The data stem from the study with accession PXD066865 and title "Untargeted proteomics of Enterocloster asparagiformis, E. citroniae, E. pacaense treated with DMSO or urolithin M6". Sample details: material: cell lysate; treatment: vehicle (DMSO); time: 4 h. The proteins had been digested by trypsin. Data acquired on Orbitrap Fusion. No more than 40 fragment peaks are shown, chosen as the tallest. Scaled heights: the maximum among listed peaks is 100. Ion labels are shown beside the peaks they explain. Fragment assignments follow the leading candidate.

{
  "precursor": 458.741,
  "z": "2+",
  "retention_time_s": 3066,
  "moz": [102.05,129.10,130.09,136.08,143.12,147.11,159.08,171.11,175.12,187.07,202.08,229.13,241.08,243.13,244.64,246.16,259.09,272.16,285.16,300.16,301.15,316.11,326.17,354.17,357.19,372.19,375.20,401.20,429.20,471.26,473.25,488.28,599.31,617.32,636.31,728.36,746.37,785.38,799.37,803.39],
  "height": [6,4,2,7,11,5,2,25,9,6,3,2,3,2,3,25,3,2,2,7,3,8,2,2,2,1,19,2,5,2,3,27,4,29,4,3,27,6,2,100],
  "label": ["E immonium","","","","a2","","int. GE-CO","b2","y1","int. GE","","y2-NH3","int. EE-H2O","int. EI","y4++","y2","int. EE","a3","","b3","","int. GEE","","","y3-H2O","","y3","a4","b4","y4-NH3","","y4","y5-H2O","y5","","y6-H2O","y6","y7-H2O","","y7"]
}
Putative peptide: IGEEIEAR (99%)
Elemental formula: C38H65N11O15
Share of listed intensity explained: 90%
Backbone bonds with an ion: 7 of 7
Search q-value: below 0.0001
Residues whose order the peaks leave open: none